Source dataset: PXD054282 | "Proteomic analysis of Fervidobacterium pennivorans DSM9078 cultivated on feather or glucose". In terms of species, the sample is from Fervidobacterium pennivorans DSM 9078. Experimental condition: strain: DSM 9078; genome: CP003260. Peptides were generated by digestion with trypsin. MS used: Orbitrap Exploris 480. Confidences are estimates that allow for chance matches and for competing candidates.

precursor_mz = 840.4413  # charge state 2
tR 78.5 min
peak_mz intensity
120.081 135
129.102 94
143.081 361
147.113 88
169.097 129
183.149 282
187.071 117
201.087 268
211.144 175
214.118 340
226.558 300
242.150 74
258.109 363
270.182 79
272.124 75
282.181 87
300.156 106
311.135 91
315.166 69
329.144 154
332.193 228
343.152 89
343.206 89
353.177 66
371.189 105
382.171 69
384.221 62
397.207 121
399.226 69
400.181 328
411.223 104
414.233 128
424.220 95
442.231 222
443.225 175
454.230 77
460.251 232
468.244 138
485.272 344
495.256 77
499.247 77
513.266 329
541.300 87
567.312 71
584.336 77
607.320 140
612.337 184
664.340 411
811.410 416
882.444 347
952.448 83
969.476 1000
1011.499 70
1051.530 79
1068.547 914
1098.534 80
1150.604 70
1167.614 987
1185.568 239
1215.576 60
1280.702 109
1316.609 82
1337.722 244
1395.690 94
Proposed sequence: AAAEGIVVSAFGFQGQK (99%)
Theoretical neutral mass: 1678.8679 Da; Precursor mass error: +0.1 ppm; Matched intensity: 72%; Cleavages seen: 14 of 16; Protein: L-glutamate gamma-semialdehyde dehydrogenase (Ferpe_1995, H9UEV0); Observed mass: 1678.868 Da; Cleavage: one end was not made by the enzyme; Residues whose order the peaks leave open: G15-Q16
Fragment ions: y9 (969.48), y11 (1167.61), y10 (1068.55), y7 (811.41), y6 (664.34), int AEG (258.11), b2 (143.08), y8 (882.44), a6 (485.27), b3 (214.12), b6 (513.27), b5 (400.18), int AE (201.09), y13 (1337.72), y4 (460.25), y3 (332.19), b7 (612.34), y4-NH3 (443.23), int AAEG (329.14), y5 (607.32), imm. F (120.08), int EG (187.07), y12 (1280.70), int EGI (300.16), y1-H2O (129.10), y1 (147.11), y9-NH3 (952.45), int GIV (270.18), a7 (584.34), b6-H2O (495.26), int AAE (272.12), b5-H2O (382.17), int EGIV (399.23), y3-NH3 (315.17)